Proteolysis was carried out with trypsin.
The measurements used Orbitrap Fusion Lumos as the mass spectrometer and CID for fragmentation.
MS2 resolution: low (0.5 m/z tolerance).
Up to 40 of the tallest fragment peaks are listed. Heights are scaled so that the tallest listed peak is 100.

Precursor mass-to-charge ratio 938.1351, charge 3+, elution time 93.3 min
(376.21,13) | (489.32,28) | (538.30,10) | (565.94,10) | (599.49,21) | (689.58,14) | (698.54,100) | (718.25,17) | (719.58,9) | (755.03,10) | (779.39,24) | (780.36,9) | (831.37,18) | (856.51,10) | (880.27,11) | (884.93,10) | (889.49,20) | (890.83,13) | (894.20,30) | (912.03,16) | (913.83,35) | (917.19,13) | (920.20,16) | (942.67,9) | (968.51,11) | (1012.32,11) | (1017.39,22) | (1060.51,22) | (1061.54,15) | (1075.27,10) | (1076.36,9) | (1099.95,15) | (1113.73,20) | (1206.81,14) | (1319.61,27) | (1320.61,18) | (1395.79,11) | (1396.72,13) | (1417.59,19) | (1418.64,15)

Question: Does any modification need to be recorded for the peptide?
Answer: Yes, list a TMT 6/10/11-plex tag on the N-terminus, phosphorylation on S8 and a TMT 6/10/11-plex tag on K21.

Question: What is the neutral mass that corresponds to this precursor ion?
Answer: 2811.383 Da, calculated as (m/z − 1.00728) × 3.

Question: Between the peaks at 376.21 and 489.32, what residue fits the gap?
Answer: The spacing comes out at 113.11. That corresponds to leucine or isoleucine (L/I), residue mass 113.08.

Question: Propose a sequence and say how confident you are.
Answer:
1. [TMT6plex]-GYLTDLNS[Phospho]MIPTHGGDINDIK[TMT6plex], probability 98%

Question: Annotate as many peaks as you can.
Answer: 376.21 (y1), 489.32 (y2), 599.49 (y9++), 698.54 (y11++), 718.25 (y4 or y18-H3PO4+++), 755.03 (y12++), 779.39 (b5), 780.36 (b5 M+1), 831.37 (y5), 856.51 (b14-H3PO4++), 884.93 (b15-H3PO4++), 912.03 (y15-H3PO4++), 942.67 (b16-H3PO4++), 968.51 (y16-H3PO4++), 1017.39 (y16++), 1060.51 (y8), 1061.54 (y8 M+1), 1075.27 (y17++), 1113.73 (b19-H3PO4++), 1319.61 (b10-H3PO4), 1320.61 (b10-H3PO4 M+1), 1395.79 (y11), 1417.59 (b10), 1418.64 (b10 M+1)

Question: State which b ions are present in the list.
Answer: b5 and b10.

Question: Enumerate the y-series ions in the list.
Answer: y1, y2, y5, y8, y9, y11, y12, y16 and y17.

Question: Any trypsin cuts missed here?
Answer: No.